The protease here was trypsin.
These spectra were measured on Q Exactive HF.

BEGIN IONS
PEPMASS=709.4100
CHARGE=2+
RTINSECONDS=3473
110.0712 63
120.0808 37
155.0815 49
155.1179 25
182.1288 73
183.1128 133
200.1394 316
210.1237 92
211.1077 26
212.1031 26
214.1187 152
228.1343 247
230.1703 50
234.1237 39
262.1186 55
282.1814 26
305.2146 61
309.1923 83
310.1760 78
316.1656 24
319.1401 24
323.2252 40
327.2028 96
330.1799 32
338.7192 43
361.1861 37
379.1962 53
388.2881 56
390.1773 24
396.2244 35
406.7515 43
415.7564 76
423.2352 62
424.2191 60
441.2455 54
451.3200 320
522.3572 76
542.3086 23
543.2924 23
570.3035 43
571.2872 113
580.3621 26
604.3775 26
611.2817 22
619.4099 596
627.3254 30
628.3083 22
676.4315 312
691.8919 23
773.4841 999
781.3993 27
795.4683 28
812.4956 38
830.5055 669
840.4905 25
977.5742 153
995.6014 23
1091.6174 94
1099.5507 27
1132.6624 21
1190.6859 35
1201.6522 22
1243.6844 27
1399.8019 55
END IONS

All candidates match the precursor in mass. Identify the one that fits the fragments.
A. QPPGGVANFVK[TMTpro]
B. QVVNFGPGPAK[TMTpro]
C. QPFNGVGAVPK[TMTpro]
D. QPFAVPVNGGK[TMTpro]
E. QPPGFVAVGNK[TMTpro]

B, namely QVVNFGPGPAK[TMTpro]. b and y ions with a match: 1 for A, 13 for B, 1 for C, 2 for D and 1 for E.

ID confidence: confident
Peaks accounted for:
- 120.0808: Imm-F
- 155.0815: GP internal
- 200.1394: a_2
- 210.1237: b_2-H2O
- 211.1077: b_2-NH3
- 212.1031: GPG internal
- 214.1187: VN internal
- 228.1343: b_2
- 234.1237: NF-CO internal
- 262.1186: NF internal
- 305.2146: intact tag
- 309.1923: b_3-H2O
- 310.1760: b_3-NH3
- 319.1401: NFG internal
- 327.2028: b_3
- 361.1861: VNF internal
- 415.7564: y_6²⁺
- 423.2352: b_4-H2O
- 424.2191: b_4-NH3
- 441.2455: b_4
- 451.3200: y_1
- 522.3572: y_2
- 570.3035: b_5-H2O
- 571.2872: b_5-NH3
- 619.4099: y_3
- 627.3254: b_6-H2O
- 628.3083: b_6-NH3
- 676.4315: y_4
- 773.4841: y_5
- 781.3993: b_8-H2O
- 830.5055: y_6
- 977.5742: y_7
- 1091.6174: y_8
- 1190.6859: y_9